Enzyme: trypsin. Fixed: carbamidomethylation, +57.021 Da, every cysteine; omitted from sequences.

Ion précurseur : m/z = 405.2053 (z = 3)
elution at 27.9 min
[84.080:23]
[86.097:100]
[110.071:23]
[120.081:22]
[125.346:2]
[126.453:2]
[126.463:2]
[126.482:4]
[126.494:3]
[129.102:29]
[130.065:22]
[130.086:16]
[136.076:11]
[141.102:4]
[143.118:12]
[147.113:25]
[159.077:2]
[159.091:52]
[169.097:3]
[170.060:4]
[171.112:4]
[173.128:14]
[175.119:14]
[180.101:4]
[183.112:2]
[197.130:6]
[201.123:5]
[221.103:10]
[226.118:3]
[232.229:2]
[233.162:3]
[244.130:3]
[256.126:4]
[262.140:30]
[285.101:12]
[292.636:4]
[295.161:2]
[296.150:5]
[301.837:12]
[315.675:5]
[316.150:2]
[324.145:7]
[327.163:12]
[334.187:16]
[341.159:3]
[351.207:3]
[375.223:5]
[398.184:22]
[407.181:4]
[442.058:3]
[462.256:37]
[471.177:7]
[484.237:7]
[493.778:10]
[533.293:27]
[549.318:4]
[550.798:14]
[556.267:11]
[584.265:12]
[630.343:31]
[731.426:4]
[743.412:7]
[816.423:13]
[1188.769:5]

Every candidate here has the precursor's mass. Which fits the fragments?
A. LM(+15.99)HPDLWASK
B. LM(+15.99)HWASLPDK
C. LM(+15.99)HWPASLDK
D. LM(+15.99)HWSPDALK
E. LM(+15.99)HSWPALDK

C. Ion types: b and y; matched: 3 for A, 9 for B, 12 for C, 7 for D and 5 for E.

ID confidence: probable, 95%
Marked peaks:
imm. L/I	86.097
imm. W	159.091
y4	462.256
y6	630.343
y2	262.140
y1-H2O	129.102
y5	533.293
y1	147.113
imm. K-NH3	84.080
imm. H	110.071
b3	398.184
b3-CH4SO	334.187
y1-NH3	130.086
int SL-CO	173.128
y7	816.423
b4	584.265
int M(+15.99)H	285.101
a4	556.267
int M(+15.99)HW	471.177
int HW	324.145
int PASLD	484.237
b2-CH4SO	197.130
y6^2	315.675
int SL	201.123
int HW-CO	296.150
y3	375.223
b4^2	292.636
int PA-CO	141.102
y2-H2O	244.130
int PA	169.097
b5^2	341.159
int SLD	316.150
int SL-H2O	183.112
int AS	159.077